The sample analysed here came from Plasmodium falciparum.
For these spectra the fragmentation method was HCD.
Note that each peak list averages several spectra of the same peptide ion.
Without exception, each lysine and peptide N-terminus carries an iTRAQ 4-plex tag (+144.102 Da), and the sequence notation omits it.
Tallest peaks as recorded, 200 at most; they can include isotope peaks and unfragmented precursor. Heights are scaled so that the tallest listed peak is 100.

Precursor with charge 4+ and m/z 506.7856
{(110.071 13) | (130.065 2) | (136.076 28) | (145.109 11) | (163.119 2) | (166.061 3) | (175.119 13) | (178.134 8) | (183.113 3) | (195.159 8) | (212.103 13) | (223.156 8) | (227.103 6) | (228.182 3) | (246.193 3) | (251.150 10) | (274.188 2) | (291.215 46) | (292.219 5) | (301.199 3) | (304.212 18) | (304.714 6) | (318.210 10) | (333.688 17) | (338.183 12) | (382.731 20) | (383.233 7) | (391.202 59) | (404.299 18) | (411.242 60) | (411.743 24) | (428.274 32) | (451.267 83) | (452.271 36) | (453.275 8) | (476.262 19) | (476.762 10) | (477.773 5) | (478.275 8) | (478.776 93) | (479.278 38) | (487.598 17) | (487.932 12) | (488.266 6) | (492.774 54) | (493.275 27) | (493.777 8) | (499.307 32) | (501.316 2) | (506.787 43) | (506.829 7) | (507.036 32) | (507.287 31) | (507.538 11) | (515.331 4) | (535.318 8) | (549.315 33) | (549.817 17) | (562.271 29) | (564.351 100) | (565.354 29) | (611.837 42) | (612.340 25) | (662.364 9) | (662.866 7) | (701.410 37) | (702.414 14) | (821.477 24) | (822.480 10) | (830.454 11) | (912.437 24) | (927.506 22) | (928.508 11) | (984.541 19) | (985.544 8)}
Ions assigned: y(1) 175.119, y(2) 338.183, y(3) 451.267, y(4) 564.351, y(5) 701.410, y(6) 830.454, y(7) 927.506, b(3)++ 318.210, b(4)++ 382.731, b(5) 821.477, b(5)++ 411.242, b(6) 984.541, b(6)++ 492.774, b(7)++ 549.315, b(9)++ 662.364, b(10)+++ 487.598, parent++++ 506.787, int(HI-CO) 223.156, int(PE) 227.103, int(HI) 251.150, int(EHIL) 493.275, immonium H 110.071, immonium Y 136.076, whole tag 145.109, b(4)++ 13C 383.233, b(5)++ 13C 411.743, y(3) 13C 452.271, y(3) 13C2 453.275, b(10)+++ 13C 487.932, b(10)+++ 13C2 488.266, parent++++ 13C 507.036, parent++++ 13C2 507.287, parent++++ 13C3 507.538, b(7)++ 13C 549.817, y(4) 13C 565.354, b(9)++ 13C 662.866, y(5) 13C 702.414, b(5) 13C 822.480, y(7) 13C 928.508, b(6) 13C 985.544
Best hit: KAFEGYLPEHILYR
Conf.: very strong, 99%
Mods: only the fixed ones | Backbone bonds with an ion: 11 of 13